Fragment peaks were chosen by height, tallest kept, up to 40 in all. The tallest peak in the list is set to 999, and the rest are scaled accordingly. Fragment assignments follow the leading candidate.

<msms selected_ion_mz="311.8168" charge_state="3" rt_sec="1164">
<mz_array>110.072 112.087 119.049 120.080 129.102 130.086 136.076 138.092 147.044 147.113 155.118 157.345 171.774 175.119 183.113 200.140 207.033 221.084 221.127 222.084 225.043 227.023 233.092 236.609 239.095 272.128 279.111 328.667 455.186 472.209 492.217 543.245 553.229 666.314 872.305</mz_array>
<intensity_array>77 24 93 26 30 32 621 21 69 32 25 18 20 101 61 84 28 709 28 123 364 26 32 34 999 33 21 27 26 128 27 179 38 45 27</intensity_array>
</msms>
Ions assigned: imm H 110.07; imm R-NH3 112.09; imm Y 136.08; y1 175.12; y3++ 236.61; y4++ 272.13; y5++ 328.67; y3-NH3 455.19; y3 472.21; y4 543.25
Match: YNLAC[+57.0215]HR
Assignment confidence: 0.95
Modified residues: carbamidomethylation on C5
Chemical formula: C39H60N14O11S
Monoisotopic mass: 932.4287 Da
Matched intensity: 30%
Residues whose order the peaks leave open: Y1-N2, C5-H6

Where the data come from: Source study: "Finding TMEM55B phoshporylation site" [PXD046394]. Species: Homo sapiens. Sample details: strain: U2OS; material: cells; genotype: TMEM55B wild type-GFP expression (adenovirus); extract: GFP pull-down, gel band, chymotrypsin digest. The mass spectrometer used was Orbitrap Fusion Lumos, with HCD as the fragmentation method.